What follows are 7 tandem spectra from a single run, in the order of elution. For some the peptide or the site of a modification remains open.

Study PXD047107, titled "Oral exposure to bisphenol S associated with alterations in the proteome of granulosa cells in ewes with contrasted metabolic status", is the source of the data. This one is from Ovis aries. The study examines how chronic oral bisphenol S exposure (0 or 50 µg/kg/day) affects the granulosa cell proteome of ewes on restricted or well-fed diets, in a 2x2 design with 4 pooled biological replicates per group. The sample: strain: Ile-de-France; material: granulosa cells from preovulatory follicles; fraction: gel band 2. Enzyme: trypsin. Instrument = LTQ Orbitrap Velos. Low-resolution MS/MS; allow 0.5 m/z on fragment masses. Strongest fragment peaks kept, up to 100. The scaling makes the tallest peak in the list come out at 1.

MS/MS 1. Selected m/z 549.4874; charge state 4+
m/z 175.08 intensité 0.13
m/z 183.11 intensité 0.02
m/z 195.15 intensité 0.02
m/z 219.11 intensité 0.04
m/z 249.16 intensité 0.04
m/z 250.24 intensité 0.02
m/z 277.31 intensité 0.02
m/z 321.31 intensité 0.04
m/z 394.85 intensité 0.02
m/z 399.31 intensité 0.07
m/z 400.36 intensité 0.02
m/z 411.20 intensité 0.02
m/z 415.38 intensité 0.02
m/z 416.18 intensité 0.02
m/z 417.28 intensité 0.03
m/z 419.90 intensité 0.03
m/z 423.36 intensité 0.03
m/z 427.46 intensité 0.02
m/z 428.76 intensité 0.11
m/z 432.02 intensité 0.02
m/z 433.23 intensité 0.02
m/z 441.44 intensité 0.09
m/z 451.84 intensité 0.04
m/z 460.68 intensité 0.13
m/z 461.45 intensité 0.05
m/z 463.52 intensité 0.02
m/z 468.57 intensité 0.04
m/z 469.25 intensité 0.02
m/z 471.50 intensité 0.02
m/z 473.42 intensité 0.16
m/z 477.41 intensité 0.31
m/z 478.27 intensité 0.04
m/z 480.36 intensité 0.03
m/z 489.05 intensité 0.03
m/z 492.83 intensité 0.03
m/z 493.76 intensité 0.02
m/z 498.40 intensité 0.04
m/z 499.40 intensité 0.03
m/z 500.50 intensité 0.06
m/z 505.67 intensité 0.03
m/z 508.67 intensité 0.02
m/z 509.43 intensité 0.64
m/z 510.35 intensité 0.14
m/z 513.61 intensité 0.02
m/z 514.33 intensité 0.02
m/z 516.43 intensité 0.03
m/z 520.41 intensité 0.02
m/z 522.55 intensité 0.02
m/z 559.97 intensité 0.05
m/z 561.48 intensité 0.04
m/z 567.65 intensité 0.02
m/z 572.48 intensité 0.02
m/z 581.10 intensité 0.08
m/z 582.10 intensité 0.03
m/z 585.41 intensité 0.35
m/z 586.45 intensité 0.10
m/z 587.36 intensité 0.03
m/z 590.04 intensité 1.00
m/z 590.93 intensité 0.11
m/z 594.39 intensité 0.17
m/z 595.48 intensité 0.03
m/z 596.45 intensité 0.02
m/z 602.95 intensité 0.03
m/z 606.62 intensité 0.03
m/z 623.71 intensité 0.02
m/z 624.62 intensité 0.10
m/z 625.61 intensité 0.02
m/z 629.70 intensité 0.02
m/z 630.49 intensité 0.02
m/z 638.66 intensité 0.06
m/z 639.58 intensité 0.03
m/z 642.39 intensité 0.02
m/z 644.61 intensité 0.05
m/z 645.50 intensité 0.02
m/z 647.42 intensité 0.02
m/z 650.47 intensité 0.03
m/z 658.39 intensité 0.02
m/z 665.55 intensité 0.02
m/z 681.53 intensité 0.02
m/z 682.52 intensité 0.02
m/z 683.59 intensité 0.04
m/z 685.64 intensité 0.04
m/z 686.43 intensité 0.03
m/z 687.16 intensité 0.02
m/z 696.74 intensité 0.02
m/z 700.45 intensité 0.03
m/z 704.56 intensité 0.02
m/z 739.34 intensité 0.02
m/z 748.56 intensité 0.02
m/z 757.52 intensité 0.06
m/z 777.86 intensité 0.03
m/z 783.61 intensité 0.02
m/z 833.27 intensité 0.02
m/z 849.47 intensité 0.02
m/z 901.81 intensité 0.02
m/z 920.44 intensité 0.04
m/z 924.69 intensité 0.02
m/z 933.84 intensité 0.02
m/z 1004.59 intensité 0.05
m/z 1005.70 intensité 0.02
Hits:
- M(+15.99)VLENFGGDGHARGDSVSHR plus a calcium ion in place of two protons (+37.947 Da), site not determined [0.90]
Annotated peaks:
ion	m/z
y11^2+	590.04
b9^2+ or b4-H2O	509.43
y5	585.41
y1	175.08
y5 isotope	586.45
y3	399.31
y7	757.52
y4	498.40
y6	700.45
y14^2+	704.56
y3 isotope	400.36

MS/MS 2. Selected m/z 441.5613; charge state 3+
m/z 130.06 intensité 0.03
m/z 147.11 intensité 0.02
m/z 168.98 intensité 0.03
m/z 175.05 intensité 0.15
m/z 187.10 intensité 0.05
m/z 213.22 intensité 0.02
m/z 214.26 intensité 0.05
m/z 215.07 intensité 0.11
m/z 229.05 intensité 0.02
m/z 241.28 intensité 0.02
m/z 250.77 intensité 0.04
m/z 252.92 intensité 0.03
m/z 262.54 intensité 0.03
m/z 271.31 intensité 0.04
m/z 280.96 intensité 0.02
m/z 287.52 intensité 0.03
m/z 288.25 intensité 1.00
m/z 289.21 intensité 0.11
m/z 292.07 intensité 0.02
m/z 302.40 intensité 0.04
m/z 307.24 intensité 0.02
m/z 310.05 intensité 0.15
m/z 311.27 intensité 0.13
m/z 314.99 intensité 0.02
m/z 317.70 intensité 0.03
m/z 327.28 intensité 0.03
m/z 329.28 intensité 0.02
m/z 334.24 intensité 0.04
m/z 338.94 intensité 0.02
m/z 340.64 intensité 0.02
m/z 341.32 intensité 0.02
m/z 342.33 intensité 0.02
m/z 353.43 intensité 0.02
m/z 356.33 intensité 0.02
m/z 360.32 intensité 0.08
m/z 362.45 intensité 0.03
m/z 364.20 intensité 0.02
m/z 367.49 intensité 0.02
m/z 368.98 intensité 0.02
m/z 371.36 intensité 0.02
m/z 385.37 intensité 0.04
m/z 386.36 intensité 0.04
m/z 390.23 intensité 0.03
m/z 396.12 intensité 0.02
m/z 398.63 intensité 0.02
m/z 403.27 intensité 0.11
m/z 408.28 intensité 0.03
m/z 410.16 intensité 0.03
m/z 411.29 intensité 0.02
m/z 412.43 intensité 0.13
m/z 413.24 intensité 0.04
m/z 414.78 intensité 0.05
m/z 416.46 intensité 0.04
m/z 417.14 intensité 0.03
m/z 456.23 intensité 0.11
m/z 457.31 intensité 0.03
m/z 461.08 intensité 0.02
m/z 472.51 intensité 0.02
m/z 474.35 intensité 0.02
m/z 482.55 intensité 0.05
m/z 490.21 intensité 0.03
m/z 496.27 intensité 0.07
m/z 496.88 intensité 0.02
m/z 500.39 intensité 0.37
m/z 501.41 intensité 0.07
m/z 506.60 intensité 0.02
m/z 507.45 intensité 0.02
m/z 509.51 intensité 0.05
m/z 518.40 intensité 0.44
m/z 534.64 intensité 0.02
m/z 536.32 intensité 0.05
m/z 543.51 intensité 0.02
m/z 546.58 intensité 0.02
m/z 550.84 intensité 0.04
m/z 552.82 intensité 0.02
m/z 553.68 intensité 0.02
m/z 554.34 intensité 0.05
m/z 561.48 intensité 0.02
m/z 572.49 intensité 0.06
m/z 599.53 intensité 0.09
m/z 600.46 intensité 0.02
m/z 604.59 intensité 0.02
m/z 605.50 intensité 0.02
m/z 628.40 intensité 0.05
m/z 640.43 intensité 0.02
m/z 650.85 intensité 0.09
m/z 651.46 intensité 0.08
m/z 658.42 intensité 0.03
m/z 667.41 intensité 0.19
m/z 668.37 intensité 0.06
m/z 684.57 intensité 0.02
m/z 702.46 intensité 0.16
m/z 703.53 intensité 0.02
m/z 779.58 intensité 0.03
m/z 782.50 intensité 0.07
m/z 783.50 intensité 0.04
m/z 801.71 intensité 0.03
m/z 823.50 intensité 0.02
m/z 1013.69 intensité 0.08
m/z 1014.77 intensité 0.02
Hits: unassigned

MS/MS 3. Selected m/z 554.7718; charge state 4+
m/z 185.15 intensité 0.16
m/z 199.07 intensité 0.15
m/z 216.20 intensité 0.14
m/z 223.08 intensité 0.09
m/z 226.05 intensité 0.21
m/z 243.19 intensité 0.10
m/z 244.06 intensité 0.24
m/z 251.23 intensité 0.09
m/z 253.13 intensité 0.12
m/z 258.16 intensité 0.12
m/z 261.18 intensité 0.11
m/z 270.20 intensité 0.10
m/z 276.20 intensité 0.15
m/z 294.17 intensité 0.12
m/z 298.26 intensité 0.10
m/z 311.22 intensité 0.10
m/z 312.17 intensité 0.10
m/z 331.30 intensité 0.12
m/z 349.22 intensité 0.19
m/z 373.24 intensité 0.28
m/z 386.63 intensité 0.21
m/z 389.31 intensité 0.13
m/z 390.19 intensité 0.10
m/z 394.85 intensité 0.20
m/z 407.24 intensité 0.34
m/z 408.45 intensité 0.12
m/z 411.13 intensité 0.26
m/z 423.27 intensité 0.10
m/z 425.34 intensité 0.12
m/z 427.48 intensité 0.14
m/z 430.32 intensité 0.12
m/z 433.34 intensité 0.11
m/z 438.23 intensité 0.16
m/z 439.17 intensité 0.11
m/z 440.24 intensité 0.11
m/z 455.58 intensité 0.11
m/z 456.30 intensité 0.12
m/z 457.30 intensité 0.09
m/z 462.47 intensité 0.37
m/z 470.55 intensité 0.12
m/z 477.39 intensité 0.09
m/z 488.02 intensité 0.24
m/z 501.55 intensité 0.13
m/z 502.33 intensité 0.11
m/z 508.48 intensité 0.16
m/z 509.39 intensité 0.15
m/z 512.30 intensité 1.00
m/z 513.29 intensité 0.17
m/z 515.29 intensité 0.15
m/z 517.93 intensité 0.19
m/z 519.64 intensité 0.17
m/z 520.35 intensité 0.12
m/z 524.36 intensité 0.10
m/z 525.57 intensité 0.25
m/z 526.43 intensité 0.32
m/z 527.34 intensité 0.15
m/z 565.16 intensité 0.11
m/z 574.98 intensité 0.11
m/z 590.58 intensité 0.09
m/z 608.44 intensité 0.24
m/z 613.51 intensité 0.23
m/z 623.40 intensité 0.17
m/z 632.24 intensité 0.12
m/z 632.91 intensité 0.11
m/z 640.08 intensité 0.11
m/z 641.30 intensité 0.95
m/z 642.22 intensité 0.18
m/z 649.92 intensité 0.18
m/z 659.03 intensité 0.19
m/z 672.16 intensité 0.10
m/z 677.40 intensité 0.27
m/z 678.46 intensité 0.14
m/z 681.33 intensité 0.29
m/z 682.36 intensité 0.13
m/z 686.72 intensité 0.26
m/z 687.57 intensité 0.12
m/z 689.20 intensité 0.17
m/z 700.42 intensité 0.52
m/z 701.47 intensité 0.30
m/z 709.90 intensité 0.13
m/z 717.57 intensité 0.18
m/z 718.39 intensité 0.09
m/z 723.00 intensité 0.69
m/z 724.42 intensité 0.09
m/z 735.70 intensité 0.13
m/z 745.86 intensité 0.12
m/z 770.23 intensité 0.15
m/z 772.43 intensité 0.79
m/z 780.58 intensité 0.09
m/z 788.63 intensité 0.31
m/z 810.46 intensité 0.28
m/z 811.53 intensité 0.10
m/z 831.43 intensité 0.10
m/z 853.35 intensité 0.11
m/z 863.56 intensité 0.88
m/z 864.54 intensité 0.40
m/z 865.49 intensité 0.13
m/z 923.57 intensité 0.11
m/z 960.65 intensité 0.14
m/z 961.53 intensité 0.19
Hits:
- SKIQKLESDVSTQMEYC(+71.04)R [0.75]
- something else [0.25]
Annotated peaks:
ion	m/z
y3	512.30
y4	641.30
y5	772.43
b13^2+	723.00
b14^3+	526.43
b14^2+	788.63
b11^2+	608.44
b12^2+	659.03
y2	349.22
y4 isotope	642.22
y3 isotope	513.29
b2	216.20
b10^2+	565.16

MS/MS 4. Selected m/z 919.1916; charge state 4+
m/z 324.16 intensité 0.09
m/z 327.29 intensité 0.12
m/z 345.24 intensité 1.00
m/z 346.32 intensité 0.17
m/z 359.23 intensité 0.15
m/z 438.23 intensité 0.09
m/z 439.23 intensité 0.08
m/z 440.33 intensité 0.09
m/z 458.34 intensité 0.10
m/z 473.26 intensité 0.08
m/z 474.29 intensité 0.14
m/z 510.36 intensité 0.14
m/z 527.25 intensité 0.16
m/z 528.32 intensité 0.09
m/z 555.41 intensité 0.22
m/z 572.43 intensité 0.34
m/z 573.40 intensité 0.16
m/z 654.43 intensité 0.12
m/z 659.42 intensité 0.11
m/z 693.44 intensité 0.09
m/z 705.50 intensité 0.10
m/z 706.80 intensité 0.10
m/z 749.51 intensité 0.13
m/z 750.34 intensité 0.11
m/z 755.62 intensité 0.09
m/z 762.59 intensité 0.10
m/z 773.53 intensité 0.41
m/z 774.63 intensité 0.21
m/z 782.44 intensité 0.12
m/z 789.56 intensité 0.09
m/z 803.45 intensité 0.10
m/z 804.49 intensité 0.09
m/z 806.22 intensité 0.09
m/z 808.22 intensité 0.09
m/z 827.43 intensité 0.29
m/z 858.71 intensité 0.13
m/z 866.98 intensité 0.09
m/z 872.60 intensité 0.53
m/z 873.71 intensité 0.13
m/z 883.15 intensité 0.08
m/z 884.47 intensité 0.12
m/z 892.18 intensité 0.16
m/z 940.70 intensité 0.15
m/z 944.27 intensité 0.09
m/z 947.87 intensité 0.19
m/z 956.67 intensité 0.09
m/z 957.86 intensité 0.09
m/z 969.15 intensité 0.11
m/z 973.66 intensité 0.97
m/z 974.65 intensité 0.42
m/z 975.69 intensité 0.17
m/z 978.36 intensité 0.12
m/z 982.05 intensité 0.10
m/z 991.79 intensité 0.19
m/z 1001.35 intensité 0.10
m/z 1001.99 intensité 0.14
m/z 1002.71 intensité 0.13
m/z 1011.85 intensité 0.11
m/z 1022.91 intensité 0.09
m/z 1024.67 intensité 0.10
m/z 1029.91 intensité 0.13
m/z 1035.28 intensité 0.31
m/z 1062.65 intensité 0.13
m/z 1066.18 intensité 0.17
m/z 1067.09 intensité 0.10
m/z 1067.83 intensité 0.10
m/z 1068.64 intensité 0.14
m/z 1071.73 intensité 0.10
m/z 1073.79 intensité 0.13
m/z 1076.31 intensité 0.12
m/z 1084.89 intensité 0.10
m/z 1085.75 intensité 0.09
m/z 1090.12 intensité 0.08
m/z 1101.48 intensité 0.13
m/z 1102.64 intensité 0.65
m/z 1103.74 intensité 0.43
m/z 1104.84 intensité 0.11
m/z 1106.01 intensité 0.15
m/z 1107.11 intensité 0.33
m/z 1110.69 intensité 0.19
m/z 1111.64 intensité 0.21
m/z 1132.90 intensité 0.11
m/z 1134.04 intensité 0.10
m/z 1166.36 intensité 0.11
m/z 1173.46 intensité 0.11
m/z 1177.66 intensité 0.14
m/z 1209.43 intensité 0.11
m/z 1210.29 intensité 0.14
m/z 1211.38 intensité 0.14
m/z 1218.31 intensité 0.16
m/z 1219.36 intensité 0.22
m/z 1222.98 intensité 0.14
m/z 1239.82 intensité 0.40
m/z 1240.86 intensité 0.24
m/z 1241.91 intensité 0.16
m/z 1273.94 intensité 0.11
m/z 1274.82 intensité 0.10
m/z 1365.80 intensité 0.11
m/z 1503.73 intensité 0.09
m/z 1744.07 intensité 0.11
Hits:
- DNENVVNEYSSHLEKHQLYIHETVNSNIPTK + a sodium ion in place of a proton (+21.982 Da) (site open) [0.90]
Annotated peaks:
ion	m/z
y3	345.24
y9	973.66
y10	1102.64
y8	872.60
y10 isotope	1103.74
y9 isotope	974.65
y7	773.53
y11	1239.82
y5	572.43
y26^3+ or b26^3+	1035.28
y11 isotope	1240.86
y5-NH3	555.41
y7 isotope	774.63
y16^2+	947.87
y5 isotope	573.40
b20^2+	1218.31
b3	359.23
y8 isotope	873.71
y18^2+	1076.31
y3-H2O	327.29
y19^2+	1132.90
y6	659.42
y17^2+	1011.85
y4	458.34
b13^2+	762.59
b4	473.26

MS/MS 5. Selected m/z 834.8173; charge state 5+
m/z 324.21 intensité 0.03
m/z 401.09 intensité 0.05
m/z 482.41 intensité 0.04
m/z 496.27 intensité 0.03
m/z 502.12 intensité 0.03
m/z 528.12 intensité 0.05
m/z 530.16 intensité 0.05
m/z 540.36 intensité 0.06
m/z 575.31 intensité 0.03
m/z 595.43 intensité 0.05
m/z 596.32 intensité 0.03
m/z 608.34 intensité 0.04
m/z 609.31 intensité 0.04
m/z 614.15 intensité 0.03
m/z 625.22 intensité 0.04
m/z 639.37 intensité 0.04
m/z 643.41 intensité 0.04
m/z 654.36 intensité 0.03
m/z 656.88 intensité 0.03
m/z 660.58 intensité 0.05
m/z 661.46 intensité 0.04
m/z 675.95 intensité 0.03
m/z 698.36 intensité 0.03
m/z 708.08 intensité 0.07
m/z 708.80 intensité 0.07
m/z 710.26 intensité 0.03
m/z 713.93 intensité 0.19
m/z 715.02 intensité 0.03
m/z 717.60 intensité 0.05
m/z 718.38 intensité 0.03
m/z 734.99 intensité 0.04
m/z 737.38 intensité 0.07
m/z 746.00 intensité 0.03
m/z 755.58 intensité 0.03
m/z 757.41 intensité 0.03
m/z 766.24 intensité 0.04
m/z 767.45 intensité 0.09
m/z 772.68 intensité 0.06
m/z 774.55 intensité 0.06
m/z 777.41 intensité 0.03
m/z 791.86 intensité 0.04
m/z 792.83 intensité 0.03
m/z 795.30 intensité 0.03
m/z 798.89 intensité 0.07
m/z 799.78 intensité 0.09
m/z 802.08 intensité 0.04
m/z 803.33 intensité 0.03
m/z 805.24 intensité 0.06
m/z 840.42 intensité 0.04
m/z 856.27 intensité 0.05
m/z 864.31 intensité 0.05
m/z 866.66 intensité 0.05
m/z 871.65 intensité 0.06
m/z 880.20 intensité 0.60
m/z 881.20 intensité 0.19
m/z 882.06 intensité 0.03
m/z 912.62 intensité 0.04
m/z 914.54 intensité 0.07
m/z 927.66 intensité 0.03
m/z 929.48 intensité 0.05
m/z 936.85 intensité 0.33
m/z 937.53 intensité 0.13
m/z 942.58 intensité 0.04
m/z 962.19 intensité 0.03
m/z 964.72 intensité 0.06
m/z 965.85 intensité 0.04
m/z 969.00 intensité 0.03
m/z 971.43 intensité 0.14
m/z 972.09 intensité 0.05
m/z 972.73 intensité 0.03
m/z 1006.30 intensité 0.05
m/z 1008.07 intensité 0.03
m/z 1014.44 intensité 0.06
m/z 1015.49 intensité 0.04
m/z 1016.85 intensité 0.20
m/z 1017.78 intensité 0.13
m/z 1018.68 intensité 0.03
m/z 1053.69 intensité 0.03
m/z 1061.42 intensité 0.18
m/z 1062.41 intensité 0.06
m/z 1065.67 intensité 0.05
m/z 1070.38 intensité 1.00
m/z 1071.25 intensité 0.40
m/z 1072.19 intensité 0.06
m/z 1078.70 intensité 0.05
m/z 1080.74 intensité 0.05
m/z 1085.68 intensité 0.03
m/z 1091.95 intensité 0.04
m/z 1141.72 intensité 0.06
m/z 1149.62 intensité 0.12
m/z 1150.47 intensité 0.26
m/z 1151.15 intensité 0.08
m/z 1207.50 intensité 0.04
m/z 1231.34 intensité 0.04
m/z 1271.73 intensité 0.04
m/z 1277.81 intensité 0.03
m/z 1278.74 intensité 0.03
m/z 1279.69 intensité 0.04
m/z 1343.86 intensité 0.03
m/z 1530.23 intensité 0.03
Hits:
- KPPDADGC(+57.02)LHADPDLGVLC(+57.02)PTGC(+71.04)QLQDTLVKQERPVR [0.35]
- something else [0.65]
Annotated peaks:
ion	m/z
y18^2+	1070.38
b17^2+	880.20
b18^2+	936.85
y19^2+	1150.47
b19^2+	1016.85
y18^3+	713.93
y18-H2O^2+ or y18-NH3^2+	1061.42
y16^2+	971.43
b9-NH3	937.53
y6-NH3 or y19^3+	767.45
y7	912.62

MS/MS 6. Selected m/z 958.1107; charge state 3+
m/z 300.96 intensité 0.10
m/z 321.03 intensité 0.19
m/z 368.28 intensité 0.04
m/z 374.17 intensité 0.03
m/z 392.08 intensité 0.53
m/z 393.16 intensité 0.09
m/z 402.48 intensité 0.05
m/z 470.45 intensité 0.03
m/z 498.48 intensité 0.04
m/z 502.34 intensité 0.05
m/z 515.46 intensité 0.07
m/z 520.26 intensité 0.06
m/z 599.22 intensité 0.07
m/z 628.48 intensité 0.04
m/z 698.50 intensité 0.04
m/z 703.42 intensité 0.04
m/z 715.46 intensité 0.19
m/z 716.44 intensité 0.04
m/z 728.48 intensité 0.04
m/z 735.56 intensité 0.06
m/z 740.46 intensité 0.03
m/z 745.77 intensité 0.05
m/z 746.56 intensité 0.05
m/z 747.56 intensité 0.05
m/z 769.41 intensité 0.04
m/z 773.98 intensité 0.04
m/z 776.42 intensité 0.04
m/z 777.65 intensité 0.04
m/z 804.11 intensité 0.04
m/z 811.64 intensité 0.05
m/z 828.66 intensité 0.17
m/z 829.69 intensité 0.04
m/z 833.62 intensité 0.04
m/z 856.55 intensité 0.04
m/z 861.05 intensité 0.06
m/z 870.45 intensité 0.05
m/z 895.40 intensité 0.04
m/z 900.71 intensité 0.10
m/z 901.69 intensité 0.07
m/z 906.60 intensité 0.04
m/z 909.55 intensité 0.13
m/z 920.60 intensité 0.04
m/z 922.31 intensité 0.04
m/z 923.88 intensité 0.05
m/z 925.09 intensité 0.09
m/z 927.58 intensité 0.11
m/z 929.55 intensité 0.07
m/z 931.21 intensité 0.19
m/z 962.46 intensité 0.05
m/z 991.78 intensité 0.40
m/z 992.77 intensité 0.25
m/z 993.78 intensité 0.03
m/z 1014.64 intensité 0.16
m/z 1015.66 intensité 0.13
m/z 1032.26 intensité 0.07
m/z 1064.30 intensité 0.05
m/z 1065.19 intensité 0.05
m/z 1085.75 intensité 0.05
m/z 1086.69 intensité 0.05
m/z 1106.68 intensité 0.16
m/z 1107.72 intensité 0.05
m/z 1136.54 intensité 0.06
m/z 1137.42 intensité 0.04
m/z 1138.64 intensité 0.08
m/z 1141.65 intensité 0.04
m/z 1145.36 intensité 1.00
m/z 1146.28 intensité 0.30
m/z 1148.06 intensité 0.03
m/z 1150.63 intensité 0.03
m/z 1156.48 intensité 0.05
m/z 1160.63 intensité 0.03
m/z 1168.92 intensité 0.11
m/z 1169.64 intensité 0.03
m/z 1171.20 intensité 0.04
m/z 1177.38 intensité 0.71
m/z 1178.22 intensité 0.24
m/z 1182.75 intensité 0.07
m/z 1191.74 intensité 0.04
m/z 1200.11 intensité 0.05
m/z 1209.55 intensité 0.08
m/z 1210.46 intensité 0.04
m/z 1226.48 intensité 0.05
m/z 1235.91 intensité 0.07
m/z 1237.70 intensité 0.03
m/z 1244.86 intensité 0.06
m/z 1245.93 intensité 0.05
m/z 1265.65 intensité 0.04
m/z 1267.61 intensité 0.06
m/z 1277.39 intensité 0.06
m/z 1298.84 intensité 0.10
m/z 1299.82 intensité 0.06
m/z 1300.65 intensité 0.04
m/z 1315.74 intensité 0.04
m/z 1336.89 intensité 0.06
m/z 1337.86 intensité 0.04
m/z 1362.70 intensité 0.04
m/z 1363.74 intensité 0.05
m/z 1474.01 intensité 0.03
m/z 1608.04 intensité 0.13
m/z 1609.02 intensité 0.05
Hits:
- C(+57.02)C(+57.02)AKPESERM(+15.99)PC(+57.02)TE(+14.02)DYLSLILNR [0.55]
- C(+57.02)C(+57.02)AKPESER(+14.02)M(+15.99)PC(+57.02)TEDYLSLILNR [0.15]
- C(+57.02)C(+57.02)AKPESE(+14.02)RM(+15.99)PC(+57.02)TEDYLSLILNR [0.10]
- something else [0.20]
The peaks do not settle the modification site.
Annotated peaks for the first candidate:
ion	m/z
y19^2+	1177.38
b3	392.08
y8	991.78
y8 isotope	992.77
y6	715.46
b2	321.03
y7	828.66
y9	1106.68
y13	1608.04
b3 isotope	393.16
y4	515.46
b4	520.26
y17^2+	1064.30
y13 isotope	1609.02
y9 isotope	1107.72
b8	962.46
y7 isotope	829.69
b11	1362.70
y5	628.48
y6-NH3	698.50
y6 isotope	716.44
b10	1265.65

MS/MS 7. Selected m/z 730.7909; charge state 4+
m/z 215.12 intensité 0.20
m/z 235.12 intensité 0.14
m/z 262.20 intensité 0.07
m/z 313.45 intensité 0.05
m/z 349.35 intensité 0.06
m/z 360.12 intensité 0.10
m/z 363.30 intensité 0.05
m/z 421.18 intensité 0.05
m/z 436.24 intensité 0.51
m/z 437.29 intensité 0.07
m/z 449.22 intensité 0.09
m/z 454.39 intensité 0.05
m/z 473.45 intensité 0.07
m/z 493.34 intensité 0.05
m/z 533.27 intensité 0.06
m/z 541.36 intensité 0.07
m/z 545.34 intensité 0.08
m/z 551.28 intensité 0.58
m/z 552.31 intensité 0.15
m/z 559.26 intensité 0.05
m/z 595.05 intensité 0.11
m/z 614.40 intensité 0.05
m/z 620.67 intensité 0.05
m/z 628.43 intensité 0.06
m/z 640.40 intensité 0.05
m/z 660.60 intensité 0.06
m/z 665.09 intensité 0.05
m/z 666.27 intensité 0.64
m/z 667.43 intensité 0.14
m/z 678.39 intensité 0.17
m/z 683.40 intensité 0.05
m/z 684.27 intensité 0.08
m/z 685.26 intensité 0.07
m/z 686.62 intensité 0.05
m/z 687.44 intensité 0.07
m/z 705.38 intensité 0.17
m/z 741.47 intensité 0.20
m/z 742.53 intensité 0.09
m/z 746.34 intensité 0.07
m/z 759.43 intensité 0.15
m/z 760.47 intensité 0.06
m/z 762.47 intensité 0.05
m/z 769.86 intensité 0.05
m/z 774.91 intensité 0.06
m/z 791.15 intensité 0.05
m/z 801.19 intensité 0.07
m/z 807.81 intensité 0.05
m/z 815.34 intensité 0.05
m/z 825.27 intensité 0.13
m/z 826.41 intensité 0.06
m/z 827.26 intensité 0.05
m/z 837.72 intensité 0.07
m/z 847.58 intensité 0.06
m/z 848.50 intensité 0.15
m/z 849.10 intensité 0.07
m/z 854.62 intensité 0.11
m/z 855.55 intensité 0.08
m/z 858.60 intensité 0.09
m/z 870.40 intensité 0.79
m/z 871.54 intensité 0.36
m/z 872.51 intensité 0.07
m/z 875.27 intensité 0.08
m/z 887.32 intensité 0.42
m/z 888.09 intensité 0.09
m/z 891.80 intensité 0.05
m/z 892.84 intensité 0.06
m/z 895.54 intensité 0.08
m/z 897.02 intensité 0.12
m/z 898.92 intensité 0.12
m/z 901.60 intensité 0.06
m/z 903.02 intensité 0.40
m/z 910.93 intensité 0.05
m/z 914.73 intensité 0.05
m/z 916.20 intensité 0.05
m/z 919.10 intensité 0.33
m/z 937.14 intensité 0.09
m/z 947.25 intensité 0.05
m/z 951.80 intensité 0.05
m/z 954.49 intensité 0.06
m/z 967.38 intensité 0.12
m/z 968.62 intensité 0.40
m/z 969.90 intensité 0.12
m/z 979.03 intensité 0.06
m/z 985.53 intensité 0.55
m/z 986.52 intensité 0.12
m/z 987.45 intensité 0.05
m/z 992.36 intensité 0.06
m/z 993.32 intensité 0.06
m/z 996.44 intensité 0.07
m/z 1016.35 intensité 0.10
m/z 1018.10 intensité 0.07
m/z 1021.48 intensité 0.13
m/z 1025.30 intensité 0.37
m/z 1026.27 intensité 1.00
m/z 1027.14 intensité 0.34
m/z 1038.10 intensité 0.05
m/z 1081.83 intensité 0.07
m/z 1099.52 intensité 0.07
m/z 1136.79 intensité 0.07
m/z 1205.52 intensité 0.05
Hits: no peptide assigned